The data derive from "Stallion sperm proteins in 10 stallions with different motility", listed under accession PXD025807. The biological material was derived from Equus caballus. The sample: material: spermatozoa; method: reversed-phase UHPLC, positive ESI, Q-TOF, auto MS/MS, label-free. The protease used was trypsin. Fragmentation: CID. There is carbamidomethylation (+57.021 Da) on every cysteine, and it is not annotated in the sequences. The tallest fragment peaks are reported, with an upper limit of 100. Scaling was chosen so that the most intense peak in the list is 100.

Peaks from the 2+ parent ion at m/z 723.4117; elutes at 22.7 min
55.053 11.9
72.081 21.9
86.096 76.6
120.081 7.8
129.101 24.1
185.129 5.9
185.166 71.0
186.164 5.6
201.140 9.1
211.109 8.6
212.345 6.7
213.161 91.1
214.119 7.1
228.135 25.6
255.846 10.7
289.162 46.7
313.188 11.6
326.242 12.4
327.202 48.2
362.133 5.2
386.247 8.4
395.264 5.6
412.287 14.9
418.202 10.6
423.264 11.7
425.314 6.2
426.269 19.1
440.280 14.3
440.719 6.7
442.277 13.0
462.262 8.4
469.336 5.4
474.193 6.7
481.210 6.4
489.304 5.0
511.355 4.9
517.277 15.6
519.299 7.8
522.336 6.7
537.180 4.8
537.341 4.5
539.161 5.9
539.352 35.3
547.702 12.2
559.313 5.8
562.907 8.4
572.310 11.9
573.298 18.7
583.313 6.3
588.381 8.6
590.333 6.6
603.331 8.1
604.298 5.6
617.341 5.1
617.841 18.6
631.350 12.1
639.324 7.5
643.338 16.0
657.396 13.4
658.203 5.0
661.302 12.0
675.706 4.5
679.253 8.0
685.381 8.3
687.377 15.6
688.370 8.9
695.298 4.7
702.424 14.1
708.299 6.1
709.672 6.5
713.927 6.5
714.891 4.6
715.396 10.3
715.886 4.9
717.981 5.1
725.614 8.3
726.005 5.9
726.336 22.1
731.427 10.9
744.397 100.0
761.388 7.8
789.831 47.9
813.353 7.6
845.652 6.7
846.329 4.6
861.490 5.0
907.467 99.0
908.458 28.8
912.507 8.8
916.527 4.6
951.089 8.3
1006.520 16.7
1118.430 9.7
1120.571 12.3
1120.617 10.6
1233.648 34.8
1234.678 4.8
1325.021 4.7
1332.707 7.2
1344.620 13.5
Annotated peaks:
- Imm-V, 72.081
- Imm-L/I, 86.096
- a2, 185.166
- b2, 213.161
- int(NV), 214.119
- int(LN), 228.135
- y2, 289.162
- b3, 326.242
- int(VLN), 327.202
- y3, 418.202
- b4-NH3, 423.264
- int(VLNV), 426.269
- b4, 440.280
- a5, 511.355
- y4, 517.277
- b5-NH3, 522.336
- b5, 539.352
- y11(2+), 617.341
- b6-NH3, 685.381
- y6, 687.377
- b6, 702.424
- p-NH3(2+), 714.891
- y7, 744.397
- y8, 907.467
- b9-NH3, 912.507
- y9, 1006.520
- y10, 1120.571
- y11, 1233.648
- y12, 1332.707
Call: IVLNVYGGLVENR, probability 0.99
Elemental formula: C65H108N18O19; Monoisotopic mass: 1444.8038 Da; Error: +3.5 ppm; Explained intensity: 56%; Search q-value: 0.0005; From protein: EF-hand domain-containing family member C2 (EFHC2, A0A3Q2IC36); Protein positions: 336-348; Species: Equus caballus; Order not fixed by the main ion series: G8-L9, N12-R13